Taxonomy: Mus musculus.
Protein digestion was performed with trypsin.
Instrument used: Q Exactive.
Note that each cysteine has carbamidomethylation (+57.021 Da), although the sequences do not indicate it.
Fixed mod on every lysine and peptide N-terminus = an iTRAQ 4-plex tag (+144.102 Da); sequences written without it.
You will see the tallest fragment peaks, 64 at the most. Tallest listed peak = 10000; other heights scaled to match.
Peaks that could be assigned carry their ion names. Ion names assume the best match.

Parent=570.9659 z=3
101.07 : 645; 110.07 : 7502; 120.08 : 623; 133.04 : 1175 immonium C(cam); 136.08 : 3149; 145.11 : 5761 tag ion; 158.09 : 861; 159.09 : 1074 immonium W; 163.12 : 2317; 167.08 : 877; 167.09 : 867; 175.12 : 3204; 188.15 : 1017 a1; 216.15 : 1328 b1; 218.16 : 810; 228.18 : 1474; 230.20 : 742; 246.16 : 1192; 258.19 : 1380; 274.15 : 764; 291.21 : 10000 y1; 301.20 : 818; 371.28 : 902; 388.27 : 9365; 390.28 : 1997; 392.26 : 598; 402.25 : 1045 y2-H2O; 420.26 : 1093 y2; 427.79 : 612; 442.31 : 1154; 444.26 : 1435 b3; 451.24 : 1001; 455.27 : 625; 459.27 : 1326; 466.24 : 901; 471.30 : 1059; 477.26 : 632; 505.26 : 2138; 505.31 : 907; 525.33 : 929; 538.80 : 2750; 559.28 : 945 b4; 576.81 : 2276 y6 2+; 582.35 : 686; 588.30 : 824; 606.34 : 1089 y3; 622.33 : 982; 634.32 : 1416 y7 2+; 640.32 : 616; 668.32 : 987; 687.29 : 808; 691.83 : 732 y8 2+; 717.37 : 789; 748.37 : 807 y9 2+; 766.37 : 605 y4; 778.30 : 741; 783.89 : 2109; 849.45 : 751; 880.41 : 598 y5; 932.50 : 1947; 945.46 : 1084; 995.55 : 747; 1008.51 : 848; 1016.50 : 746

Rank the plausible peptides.
ALDDKNCWEK [near certain, 99%]

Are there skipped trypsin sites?
Missed after K5; count 1.

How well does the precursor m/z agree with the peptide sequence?
The m/z calculates to 570.9664, so the error is -0.8 ppm.